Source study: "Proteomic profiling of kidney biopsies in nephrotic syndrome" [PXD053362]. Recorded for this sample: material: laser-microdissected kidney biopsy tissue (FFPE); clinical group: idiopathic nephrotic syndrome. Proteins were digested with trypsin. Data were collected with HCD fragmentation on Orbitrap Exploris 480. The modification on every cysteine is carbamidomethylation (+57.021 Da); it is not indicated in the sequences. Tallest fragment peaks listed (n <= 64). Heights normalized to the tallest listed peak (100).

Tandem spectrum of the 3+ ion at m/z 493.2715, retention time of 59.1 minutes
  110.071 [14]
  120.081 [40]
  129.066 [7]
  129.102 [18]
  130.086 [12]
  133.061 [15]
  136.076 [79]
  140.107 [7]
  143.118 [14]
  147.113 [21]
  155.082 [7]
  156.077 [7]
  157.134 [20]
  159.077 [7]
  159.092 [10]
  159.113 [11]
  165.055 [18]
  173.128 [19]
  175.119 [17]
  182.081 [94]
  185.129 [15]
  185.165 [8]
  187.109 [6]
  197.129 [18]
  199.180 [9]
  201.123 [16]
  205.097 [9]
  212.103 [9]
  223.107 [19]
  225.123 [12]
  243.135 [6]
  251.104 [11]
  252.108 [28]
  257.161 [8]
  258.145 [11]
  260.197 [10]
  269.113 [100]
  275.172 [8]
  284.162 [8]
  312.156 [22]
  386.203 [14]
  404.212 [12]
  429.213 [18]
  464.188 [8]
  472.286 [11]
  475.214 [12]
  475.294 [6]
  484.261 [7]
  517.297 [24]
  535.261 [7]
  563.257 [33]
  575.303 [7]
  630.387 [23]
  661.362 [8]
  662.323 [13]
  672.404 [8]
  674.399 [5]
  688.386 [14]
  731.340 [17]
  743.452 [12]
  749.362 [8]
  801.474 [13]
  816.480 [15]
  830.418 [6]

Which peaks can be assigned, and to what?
[(147.113, "y(1)"), (275.172, "y(2)"), (404.212, "y(3)"), (517.297, "y(4)"), (630.387, "y(5)"), (816.480, "y(7)"), (252.108, "b(2)"), (464.188, "b(4)"), (563.257, "b(5)"), (662.323, "b(6)"), (749.362, "b(7)"), (129.102, "y(1)-H2O"), (130.086, "y(1)-NH3"), (257.161, "y(2)-H2O"), (258.145, "y(2)-NH3"), (386.203, "y(3)-H2O"), (731.340, "b(7)-H2O"), (830.418, "b(8)-H2O"), (535.261, "a(5)"), (312.156, "internal PDV"), (110.071, "imm H")]

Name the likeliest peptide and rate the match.
1) NHPDVVSVILEQK, 0.99

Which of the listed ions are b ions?
b2, b4, b5, b6 and b7.

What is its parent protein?
Rabankyrin-5 (ANKFY1, Q9P2R3), residues 554 to 566.